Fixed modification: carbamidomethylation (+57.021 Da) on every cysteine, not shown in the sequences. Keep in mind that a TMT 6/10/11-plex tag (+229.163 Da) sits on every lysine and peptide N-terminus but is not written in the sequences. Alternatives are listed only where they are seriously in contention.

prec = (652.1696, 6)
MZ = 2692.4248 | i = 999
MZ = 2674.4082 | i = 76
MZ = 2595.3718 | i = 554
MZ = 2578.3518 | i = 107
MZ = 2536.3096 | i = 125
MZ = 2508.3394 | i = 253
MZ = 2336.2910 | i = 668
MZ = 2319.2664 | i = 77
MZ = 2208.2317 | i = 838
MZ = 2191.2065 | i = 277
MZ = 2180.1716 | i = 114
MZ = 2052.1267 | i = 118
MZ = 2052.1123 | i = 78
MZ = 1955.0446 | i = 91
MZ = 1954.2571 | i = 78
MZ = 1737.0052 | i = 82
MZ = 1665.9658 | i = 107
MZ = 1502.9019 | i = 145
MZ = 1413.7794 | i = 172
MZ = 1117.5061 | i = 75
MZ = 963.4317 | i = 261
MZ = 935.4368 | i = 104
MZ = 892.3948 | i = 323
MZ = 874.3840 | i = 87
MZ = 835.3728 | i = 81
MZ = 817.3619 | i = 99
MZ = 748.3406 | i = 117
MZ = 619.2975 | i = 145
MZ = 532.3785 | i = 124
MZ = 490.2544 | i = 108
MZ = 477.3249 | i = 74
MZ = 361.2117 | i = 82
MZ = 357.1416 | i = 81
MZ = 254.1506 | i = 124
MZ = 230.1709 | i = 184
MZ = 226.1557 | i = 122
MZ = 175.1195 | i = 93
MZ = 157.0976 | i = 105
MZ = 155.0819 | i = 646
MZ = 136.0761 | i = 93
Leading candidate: MEEESGAPGVPSGN[Deamidated]GAPGPKGEGERPAQNEKR (secure, 98%)
Modified residues: deamidation on N14 | Precursor error: +0.0 ppm | Source protein: Heterogeneous nuclear ribonucleoprotein M (HNRNPM, P52272) | Species: Homo sapiens | Precursor neutral mass: 3906.974 Da
Peak labels:
* 175.1195 = y1
* 532.3785 = y2
* 1413.7794 = y10
* 2208.2317 = y16
* 2336.2910 = y18
* 2508.3394 = y20
* 2595.3718 = y21
* 2692.4248 = y22
* 361.2117 = b1
* 490.2544 = b2
* 619.2975 = b3
* 748.3406 = b4
* 835.3728 = b5
* 892.3948 = b6
* 963.4317 = b7
* 1117.5061 = b9
* 2191.2065 = y16-NH3
* 2319.2664 = y18-NH3
* 2578.3518 = y21-NH3
* 2674.4082 = y22-H2O
* 817.3619 = b5-H2O
* 874.3840 = b6-H2O
* 935.4368 = a7
* 155.0819 = int. PG
* 157.0976 = int. GV
* 254.1506 = int. PGV
* 357.1416 = int. PSGN[Deamidated]
* 230.1709 = whole tag

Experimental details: Sample origin: Homo sapiens. Recorded for this sample: strain: iPSC line with NKX2-1 GFP and SFTPC tdTomato reporters; material: iPSC-derived alveolar epithelial type 2 cells; genotype: doxycycline-inducible KRAS G12D in AAVS1; extract: whole proteome; tmt mix: doxycycline vs vehicle. Cleavage enzyme: trypsin. Tandem mass spectra were obtained on Q Exactive HF-X. Processing: isotope clusters collapsed and converted to charge 1; other peaks left as measured.